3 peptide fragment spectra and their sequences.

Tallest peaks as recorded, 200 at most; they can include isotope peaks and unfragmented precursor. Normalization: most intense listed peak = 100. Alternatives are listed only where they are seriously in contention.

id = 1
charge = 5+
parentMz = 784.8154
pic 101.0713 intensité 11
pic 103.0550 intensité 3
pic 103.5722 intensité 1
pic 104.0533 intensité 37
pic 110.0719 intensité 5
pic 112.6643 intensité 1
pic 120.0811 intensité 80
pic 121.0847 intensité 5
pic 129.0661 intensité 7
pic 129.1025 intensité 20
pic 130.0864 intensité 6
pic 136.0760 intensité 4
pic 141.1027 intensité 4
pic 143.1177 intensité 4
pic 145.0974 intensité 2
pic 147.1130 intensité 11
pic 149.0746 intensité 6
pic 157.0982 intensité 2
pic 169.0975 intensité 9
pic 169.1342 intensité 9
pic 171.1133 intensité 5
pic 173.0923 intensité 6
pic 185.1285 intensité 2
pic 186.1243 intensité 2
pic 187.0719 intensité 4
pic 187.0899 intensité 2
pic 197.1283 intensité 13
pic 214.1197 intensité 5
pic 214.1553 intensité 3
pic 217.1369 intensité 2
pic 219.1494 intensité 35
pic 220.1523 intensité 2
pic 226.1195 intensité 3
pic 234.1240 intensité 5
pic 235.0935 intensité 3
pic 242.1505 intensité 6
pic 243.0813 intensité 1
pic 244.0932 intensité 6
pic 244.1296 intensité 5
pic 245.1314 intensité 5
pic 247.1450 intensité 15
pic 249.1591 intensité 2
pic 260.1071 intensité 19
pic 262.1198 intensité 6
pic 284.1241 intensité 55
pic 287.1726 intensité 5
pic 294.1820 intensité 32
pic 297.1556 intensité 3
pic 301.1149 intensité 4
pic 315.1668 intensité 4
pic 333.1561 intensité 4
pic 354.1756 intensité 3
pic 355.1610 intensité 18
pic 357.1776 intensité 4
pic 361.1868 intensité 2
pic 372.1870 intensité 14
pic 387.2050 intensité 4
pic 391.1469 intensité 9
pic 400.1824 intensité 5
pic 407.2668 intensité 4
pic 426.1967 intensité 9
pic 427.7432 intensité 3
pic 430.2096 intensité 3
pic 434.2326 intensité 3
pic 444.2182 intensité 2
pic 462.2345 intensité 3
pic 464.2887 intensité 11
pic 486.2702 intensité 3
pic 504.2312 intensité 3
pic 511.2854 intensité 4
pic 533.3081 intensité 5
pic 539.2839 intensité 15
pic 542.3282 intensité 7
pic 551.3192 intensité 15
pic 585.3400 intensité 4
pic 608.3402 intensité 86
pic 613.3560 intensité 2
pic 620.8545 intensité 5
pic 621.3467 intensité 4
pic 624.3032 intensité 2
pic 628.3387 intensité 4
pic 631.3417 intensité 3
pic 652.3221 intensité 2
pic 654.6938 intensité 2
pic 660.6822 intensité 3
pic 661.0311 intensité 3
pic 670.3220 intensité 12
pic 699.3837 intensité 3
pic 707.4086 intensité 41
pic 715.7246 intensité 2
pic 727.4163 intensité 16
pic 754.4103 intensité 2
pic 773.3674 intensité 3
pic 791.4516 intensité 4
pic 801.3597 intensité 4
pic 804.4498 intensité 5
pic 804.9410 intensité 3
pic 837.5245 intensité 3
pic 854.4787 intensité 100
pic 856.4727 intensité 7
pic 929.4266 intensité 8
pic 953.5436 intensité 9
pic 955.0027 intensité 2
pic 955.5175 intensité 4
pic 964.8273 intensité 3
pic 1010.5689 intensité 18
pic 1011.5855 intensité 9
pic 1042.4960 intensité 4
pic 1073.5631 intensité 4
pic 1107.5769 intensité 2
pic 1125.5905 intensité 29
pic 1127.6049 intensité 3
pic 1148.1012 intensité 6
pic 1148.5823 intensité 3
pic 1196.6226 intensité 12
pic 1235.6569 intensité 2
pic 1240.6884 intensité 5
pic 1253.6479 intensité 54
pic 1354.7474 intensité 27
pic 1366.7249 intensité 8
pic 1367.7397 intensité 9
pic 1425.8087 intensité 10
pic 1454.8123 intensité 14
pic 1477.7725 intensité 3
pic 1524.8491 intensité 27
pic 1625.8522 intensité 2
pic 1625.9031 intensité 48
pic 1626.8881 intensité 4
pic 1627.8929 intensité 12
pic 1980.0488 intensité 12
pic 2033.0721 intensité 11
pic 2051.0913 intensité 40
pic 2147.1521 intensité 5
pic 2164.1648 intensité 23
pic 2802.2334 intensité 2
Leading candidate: KDGKLPVVNFAAGGVATPADAALMMQLGADGVFVGSGIFK
Probability: 99%
Modifications: none
Elemental formula: C177H283N45O51S2
Order taken from the database: K1-D2, G3-L5, P6-V8, N9-A11, P18-D20, M25-Q26
Assigned peaks:
y8	854.48
y6	608.34
imm. F	120.08
b3-NH3	284.12
y13	1253.65
b17	1625.90
y7	707.41
b22	2051.09
imm. M	104.05
internal VF-CO	219.15
y2	294.18
y11	1125.59
b14	1354.75
b16	1524.85
b23	2164.16
y1-H2O	129.10
internal MQ	260.11
internal PADA	355.16
y10	1010.57
b15^2+	727.42
internal VF	247.15
internal PADAAL	539.28
y5	551.32
internal PV	197.13
b21	1980.05
y12	1196.62
imm. Q	101.07
y1	147.11
y4	464.29
b22-H2O	2033.07
y9	953.54
internal PADAA	426.20
y14 13C	1367.74
internal PV-CO	169.13
internal MMQ	391.15
internal PA	169.10
y14	1366.72
internal AG	129.07
b5	542.33
internal GAD	244.09
internal QL	242.15
internal AT	173.09
b24^2+	1148.10
y1-NH3	130.09
internal NF	262.12
imm. F 13C	121.08
b12^2+	620.85
b12	1240.69
b2	244.13
internal LM	245.13
y5-H2O	533.31
b17-H2O^2+	804.45
internal VA	171.11
internal NF-CO	234.12
internal VN	214.12
b23-NH3	2147.15
internal GSGI	315.17
internal LGAD	357.18
internal PA-CO	141.10
internal NFA	333.16
b11^2+	585.34
internal GADG	301.11
y3	407.27
internal VA-CO	143.12
internal AD	187.07
internal AALM	387.21
b17-NH3^2+	804.94
b2-H2O	226.12
b8	837.52
internal QL-CO	214.16
b21^3+	660.68
internal MQLG	430.21
y15-NH3	1477.77
y8^2+	427.74
internal LMMQ	504.23
b20^2+	955.00
internal GK	186.12
y11-H2O	1107.58
internal VF-CO 13C	220.15
y13-H2O	1235.66
internal GV	157.10
y16	1625.85
internal VNF	361.19
internal LM-CO	217.14
b16-NH3^2+	754.41
internal AL	185.13
internal AT-CO	145.10

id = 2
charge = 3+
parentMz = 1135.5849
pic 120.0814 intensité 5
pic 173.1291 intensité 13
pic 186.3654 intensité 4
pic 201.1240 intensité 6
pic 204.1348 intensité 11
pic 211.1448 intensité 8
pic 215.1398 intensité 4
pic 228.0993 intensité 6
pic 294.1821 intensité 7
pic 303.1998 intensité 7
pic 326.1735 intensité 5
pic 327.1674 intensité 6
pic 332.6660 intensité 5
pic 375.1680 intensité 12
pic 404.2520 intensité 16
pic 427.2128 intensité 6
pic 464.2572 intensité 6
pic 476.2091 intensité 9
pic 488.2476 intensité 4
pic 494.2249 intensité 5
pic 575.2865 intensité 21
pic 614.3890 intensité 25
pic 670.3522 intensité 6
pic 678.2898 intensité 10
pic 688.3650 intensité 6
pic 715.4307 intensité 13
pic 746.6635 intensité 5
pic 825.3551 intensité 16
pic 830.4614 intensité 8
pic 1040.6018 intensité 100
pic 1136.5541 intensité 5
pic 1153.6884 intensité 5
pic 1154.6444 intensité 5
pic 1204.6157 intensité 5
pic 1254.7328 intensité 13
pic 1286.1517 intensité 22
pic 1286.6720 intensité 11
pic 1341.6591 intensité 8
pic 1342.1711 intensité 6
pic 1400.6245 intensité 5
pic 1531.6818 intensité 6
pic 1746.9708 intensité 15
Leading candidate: VTGSFTIQPGEEHQFPFTFTLPLDTPITVGK
Probability: 90%
Modifications: none
Elemental formula: C159H238N36O47
Order taken from the database: V1-T2, G3-Q8, P9-F15, P16-F19, P22-L23, P26-I27, G30-K31
Assigned peaks:
y10	1040.60
y6	614.39
y23^2+	1286.15
b6-H2O	575.29
y4	404.25
y16	1746.97
a2	173.13
y7	715.43
y12	1254.73
y2	204.13
internal PGEEHQ	678.29
y8	830.46
internal LP	211.14
y3	303.20
b4-H2O	327.17
b2	201.12
b7-H2O	688.37
y11	1153.69
internal PLD	326.17
imm. F	120.08
internal TI	215.14

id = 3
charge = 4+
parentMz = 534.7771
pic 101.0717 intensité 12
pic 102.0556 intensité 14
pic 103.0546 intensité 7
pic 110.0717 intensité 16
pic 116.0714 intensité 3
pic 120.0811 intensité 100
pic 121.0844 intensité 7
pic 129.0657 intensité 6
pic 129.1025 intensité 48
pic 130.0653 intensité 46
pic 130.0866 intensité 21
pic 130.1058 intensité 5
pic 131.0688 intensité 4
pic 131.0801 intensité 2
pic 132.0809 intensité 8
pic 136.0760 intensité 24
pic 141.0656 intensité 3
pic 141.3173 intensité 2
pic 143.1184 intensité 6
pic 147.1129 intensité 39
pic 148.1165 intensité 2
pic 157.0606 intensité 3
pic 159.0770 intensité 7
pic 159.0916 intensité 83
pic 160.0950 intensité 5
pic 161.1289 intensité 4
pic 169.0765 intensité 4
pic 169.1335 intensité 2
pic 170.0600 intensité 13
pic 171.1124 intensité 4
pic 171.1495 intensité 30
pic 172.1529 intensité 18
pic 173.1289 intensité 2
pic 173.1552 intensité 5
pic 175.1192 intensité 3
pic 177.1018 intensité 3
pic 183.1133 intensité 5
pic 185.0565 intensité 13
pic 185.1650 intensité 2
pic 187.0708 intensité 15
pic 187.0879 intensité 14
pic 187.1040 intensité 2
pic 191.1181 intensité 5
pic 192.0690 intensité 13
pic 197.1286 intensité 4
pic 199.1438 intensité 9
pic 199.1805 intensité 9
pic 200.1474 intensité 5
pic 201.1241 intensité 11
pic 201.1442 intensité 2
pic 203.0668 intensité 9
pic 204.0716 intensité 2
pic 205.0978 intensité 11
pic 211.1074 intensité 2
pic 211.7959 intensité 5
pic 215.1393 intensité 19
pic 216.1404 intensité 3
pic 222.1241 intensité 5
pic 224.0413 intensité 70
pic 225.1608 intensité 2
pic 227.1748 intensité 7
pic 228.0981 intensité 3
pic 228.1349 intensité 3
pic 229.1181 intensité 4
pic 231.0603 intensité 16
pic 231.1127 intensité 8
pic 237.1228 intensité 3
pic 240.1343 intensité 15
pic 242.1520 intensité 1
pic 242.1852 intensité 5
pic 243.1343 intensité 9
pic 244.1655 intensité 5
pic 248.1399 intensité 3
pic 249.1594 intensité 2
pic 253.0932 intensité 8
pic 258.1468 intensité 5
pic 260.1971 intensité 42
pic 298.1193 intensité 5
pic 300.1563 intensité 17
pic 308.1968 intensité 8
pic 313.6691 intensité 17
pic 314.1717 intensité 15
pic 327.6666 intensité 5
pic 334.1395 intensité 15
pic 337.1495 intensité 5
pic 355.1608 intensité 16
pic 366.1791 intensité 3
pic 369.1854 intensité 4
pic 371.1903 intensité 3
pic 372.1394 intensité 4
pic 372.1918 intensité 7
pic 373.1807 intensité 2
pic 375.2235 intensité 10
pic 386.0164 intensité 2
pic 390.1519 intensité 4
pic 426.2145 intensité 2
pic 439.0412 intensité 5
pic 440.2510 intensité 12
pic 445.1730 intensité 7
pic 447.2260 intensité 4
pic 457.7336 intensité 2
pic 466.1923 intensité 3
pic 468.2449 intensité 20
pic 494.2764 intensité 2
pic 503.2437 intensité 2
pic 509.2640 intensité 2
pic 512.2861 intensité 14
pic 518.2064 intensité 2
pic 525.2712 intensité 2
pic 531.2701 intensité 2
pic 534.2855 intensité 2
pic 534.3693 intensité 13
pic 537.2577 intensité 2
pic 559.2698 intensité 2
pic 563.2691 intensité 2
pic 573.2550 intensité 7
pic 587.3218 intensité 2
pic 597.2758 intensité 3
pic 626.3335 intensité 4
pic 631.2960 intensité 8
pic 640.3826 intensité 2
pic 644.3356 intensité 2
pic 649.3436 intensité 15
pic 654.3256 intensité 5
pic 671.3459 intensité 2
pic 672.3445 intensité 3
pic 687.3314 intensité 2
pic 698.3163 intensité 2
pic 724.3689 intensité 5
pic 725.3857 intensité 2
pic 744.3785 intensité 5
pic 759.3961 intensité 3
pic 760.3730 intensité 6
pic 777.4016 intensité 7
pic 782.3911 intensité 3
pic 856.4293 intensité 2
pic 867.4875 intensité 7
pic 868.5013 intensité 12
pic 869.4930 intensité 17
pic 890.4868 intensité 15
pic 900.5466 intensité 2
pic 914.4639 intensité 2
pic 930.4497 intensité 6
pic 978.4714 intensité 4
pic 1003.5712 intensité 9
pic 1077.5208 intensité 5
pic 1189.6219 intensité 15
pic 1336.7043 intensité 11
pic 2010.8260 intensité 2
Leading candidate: EKDIWQFGELLQHHDLK
Probability: 99%
Modifications: none
Elemental formula: C98H146N26O28
Order taken from the database: E1-K2, I4-W5, G8-E9
Assigned peaks:
imm. F	120.08
imm. W	159.09
y1-H2O	129.10
y2	260.20
y1	147.11
y1-NH3	130.09
b4-H2O	468.24
internal EL-CO	215.14
internal GEL	300.16
b3-H2O	355.16
imm. H	110.07
y5	649.34
internal GE	187.07
b2-H2O	240.13
y10	1189.62
internal FGE	334.14
y7	890.49
a1	102.06
b3^2+	187.09
y4	512.29
imm. Q	101.07
internal DI-CO	201.12
y11	1336.70
internal FG	205.10
y3	375.22
internal EL	243.13
y8	1003.57
internal LL-CO	199.18
internal HD	253.09
internal GE-CO	159.08
internal LL	227.17
y6	777.40
imm. F 13C	121.08
b7-NH3	930.45
y6-NH3	760.37
b12^2+	744.38
b2	258.15
b5-H2O	654.33
imm. W 13C	160.10
y12-NH3^2+	724.37
y2-H2O	242.19
y1-H2O 13C	130.11
b5-H2O^2+	327.67
internal FGEL	447.23
internal HHD	390.15
internal DI	229.12
b5	672.34
b6-H2O	782.39
y6-H2O	759.40
internal HDL	366.18
internal FG-CO	177.10
internal EL-CO 13C	216.14
y4-H2O	494.28
b11-H2O^2+	671.35
y1 13C	148.12
internal LQ	242.15

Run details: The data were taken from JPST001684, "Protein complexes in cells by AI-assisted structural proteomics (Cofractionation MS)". The sample material stems from Bacillus subtilis subsp. subtilis str. 168. The enzyme used for digestion was trypsin. The experiment used Q Exactive as its mass spectrometer.